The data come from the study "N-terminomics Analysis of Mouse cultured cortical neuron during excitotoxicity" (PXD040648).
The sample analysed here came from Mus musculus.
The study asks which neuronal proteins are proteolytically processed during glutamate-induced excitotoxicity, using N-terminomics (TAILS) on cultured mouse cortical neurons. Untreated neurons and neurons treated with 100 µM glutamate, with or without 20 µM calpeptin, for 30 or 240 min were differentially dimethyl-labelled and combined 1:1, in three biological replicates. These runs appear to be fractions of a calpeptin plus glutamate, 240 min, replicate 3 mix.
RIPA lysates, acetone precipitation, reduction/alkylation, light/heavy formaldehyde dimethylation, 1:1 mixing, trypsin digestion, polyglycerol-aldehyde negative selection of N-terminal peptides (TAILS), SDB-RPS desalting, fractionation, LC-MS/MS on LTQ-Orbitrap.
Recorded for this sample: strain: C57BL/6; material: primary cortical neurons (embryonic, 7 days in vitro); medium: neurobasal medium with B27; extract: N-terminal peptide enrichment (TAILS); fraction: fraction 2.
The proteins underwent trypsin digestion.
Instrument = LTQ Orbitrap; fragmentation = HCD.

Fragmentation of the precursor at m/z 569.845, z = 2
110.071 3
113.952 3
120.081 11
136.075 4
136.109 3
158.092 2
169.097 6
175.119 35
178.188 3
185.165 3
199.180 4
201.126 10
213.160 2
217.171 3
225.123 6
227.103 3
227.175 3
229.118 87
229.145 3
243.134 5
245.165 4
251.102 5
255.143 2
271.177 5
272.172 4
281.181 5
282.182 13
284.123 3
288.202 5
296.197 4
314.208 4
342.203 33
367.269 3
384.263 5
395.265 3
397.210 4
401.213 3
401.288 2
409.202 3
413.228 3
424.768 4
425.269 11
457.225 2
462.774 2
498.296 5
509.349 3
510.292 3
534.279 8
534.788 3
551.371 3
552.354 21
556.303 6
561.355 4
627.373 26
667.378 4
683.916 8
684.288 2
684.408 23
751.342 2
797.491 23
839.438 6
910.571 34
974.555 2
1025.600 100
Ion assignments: none made
Sequence: not identified